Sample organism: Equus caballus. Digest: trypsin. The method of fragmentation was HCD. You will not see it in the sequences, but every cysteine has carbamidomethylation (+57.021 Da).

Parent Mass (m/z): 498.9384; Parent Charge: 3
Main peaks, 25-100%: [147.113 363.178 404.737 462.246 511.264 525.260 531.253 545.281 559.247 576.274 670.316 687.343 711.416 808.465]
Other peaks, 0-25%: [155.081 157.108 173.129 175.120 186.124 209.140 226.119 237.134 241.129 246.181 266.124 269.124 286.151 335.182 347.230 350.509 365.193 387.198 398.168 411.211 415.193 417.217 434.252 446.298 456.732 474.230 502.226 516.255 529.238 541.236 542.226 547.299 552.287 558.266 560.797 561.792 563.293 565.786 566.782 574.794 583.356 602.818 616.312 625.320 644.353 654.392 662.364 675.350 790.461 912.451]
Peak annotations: y1 (147.113); y2 (246.181); y3 (347.230); y4 (446.298); y5 (583.356); y6 (654.392); y7 (711.416); y8 (808.465); y8++ (404.737); b2 (286.151); b3 (415.193); b4 (502.226); b5 (559.247); b6 (687.343); b9 (912.451); b9++ (456.732); b10++ (525.260); b11++ (574.794); b12++ (625.320); y8-H2O (790.461); b2-NH3 (269.124); b3-NH3 (398.168); b5-H2O (541.236); b5-NH3 (542.226); b6-NH3 (670.316); b10-H2O++ (516.255); b11-H2O++ (565.786); b12-H2O++ (616.312); a3 (387.198); a4 (474.230); a5 (531.253); internal PG (155.081); internal GK (186.124); internal HV-CO (209.140); internal PGA (226.119); internal HV (237.134); internal GAH (266.124); internal PGAH (363.178); internal GAHV (365.193); internal PGAHV (462.246); internal PGAHVT (563.293)
Call: REESGKPGAHVTVK (prob. 99%)
Mods: none
Chemical formula: C63H107N21O21
Calculated mass: 1493.7950 Da
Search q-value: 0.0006
Protein's organism: Equus caballus
Measured neutral mass: 1493.793 Da
Cleavage: one end was not made by the enzyme